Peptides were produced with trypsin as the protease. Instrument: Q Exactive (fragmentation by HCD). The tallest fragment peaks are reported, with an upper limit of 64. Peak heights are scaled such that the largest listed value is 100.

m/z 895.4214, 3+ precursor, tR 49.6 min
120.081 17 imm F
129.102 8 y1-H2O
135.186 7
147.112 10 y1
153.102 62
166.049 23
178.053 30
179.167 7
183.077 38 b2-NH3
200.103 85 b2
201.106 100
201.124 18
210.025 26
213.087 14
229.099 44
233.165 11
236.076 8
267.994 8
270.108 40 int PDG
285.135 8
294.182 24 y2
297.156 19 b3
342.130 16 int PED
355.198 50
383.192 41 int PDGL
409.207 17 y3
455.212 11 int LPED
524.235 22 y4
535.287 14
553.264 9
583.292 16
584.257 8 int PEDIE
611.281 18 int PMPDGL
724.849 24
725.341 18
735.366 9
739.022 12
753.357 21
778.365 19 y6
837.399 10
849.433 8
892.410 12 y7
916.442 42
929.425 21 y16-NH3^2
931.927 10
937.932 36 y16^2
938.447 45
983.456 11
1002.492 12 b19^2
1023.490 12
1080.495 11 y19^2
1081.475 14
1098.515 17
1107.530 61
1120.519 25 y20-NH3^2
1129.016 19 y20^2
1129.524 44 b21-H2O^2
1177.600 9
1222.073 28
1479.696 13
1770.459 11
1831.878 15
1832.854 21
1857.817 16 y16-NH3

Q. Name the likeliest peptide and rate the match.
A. AQPMPDGLPEDIEDGKVNPR[Deamidated]DDFK
Posterior probability: 90%

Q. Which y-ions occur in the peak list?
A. y1, y2, y3, y4, y6, y7, y16, y19 and y20.